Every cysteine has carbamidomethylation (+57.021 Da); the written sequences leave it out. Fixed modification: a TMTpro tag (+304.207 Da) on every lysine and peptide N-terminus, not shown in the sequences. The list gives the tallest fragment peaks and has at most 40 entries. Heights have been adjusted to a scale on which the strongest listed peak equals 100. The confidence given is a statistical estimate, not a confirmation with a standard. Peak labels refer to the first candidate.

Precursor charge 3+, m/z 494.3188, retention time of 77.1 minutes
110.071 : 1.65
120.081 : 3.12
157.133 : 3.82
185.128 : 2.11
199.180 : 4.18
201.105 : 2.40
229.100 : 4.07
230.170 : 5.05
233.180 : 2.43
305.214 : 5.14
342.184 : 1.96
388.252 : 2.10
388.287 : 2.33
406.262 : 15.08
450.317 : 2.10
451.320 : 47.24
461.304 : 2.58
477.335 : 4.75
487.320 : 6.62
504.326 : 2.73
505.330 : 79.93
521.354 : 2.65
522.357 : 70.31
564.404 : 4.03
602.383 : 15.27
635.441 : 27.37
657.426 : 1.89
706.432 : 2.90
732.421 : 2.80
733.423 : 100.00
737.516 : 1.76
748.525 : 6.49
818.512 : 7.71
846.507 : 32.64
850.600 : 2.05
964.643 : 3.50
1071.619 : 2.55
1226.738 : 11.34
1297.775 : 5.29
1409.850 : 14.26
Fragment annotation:
451.320: y1
522.357: y2
635.441: y3
748.525: y4
406.262: b1
505.330: b2
602.383: b3
733.423: b4
846.507: b5
487.320: b2-H2O
477.335: a2
818.512: a5
157.133: internal-LA-CO
185.128: internal-LA
201.105: internal-PM-CO
229.100: internal-PM
342.184: internal-PML
305.214: intact tag
First choice: TVPMLLAK, probability 0.99
Chemical formula: C56[13C]14H123N11[15N]4O16S | Theoretical neutral mass: 1479.9344 Da | Precursor mass error: +0.1 ppm | Residues the ladder does not order: none

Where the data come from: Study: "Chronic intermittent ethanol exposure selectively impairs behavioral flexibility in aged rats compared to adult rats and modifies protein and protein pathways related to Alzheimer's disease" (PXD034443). Sample source (organism): Rattus norvegicus. Sample conditions: material: hippocampus; time: young adult (8 weeks old at start); tmt mix: ethanol gavage and water gavage rats; fraction: 22. The protease here was trypsin. MS/MS acquired on Q Exactive HF.